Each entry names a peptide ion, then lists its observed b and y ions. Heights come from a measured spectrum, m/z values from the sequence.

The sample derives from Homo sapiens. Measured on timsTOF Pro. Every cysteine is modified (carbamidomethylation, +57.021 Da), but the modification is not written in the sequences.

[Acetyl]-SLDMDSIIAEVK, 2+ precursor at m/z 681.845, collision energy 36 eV
246.181 62 "y2"
358.161 100 "b3"
446.261 42 "y4"
559.345 59 "y5"
604.228 90 "b5"
672.429 42 "y6"
759.461 62 "y7"
804.344 36 "b7"
874.488 53 "y8"
917.428 25 "b8"
1005.529 41 "y9"
1120.555 7 "y10"
1233.640 56 "y11"

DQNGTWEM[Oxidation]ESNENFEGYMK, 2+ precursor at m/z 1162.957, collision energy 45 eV
498.238 37 "y4"
702.284 100 "b6"
774.349 94 "y6"
888.392 95 "y7"
1107.405 59 "b9"
1494.588 58 "y12"

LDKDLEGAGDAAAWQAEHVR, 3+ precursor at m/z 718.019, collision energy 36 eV
274.187 75 "y2"
370.196 82 "y6²⁺"
411.246 28 "y3"
472.240 49 "b4"
507.741 100 "b10²⁺"
540.289 51 "y4"
543.259 79 "b11²⁺"
569.791 49 "y10²⁺"
585.324 29 "b5"
611.326 31 "y5"
707.336 53 "b14²⁺"
714.367 28 "b6"
719.845 73 "y14²⁺"
739.385 44 "y6"
842.425 43 "b8"
899.447 53 "b9"
925.464 42 "y7"
996.501 60 "y8"
1014.474 43 "b10"
1067.538 51 "y9"
1085.511 27 "b11"
1156.548 48 "b12"
1227.585 19 "b13"

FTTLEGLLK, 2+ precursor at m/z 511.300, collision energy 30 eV
260.197 61 "y2"
373.281 67 "y3"
430.302 46 "y4"
559.345 38 "y5"
672.429 42 "y6"
773.477 84 "y7"
874.524 100 "y8"
875.487 44 "b8"